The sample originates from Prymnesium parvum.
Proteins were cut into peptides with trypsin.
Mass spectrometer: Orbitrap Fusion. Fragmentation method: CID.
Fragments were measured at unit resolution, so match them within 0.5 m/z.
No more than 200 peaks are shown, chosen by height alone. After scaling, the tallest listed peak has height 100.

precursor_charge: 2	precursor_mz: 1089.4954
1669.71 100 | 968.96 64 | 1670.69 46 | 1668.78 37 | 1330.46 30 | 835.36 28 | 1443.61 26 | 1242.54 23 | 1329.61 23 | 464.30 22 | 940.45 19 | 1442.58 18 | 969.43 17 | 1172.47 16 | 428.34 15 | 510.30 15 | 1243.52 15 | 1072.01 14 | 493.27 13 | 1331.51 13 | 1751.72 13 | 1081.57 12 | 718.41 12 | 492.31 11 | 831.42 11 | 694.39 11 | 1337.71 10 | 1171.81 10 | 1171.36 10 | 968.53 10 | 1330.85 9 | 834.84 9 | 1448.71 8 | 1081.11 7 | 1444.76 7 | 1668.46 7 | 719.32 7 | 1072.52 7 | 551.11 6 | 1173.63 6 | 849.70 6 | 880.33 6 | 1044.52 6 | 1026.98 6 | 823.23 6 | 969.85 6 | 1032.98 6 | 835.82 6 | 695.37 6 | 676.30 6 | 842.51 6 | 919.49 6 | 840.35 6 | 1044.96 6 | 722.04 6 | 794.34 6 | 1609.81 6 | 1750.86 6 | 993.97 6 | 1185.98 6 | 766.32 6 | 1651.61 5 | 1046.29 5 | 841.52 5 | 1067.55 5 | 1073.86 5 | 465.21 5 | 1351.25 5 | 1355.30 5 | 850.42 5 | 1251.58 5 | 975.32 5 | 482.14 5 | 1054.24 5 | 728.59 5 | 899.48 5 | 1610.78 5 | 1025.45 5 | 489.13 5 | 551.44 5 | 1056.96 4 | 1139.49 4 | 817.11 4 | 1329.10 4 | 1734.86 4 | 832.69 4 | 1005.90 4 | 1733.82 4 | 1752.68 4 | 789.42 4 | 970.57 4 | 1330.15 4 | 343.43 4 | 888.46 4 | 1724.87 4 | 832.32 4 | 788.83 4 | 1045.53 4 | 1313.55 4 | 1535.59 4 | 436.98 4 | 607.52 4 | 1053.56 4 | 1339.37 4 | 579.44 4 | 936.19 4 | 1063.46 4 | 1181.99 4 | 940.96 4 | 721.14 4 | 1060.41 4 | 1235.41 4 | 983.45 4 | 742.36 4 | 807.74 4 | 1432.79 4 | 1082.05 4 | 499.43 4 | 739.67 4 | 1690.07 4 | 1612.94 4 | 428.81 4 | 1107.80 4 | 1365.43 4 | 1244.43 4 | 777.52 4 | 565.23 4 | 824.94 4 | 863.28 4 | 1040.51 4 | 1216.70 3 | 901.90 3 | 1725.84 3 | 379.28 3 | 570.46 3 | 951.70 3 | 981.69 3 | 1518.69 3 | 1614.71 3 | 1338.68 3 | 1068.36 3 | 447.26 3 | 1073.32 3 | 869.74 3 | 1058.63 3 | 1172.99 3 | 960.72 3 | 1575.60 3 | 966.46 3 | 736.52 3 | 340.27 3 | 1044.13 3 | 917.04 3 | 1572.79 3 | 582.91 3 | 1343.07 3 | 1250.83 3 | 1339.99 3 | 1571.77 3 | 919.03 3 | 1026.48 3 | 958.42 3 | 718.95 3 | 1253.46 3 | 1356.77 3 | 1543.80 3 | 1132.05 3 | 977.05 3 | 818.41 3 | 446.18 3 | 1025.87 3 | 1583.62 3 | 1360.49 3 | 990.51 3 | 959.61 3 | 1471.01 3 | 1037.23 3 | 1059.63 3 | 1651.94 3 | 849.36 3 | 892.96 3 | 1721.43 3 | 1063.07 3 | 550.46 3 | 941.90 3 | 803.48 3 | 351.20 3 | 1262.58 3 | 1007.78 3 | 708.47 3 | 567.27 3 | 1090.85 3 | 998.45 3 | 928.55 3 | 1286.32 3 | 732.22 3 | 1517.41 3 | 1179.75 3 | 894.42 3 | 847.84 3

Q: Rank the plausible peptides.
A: ELGPLPELSASNFEEEC[+57.0215]EK, 0.99

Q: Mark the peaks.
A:
379.28: b4-H2O
492.31: b5-H2O
493.27: b5-NH3
510.30: b5
565.23: y4
676.30: y5-H2O
694.39: y5
695.37: y5+i
708.47: a7
718.41: b7-H2O
736.52: b7
831.42: b8-H2O
832.32: b8-H2O+i
834.84: y14²⁺
968.53: y17²⁺
1171.36: y9
1242.54: y10
1243.52: y10+i
1329.61: y11
1337.71: b13-H2O
1442.58: y12
1571.77: y13
1572.79: y13+i
1668.78: y14
1724.87: b16-H2O

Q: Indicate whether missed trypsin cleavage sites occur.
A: Missed cleavages: none.